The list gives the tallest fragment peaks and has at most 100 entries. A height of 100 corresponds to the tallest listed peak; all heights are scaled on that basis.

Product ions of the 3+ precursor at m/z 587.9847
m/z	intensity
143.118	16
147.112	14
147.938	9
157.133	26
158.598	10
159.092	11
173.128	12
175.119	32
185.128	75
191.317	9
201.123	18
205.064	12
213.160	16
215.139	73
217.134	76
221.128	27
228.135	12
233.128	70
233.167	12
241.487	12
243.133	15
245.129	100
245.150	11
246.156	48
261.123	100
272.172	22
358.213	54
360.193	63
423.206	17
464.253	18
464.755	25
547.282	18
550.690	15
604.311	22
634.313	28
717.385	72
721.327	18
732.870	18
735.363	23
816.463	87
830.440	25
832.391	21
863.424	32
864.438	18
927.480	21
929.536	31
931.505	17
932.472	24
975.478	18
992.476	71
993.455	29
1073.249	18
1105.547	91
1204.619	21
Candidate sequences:
1. ALIPYVIEQTSK[Carboxymethyl]GER | 0.70
Observed mass: 1760.932 Da
What each peak is:
* 157.133 = a2
* 175.119 = y1
* 185.128 = b2
* 360.193 = int PYV
* 423.206 = y7-H2O^2
* 547.282 = y4
* 634.313 = y5
* 732.870 = y12^2
* 735.363 = y6
* 863.424 = y7
* 1105.547 = y9
* 1204.619 = y10

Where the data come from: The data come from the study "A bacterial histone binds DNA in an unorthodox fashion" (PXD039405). For digestion, trypsin was used. Fragmentation = HCD.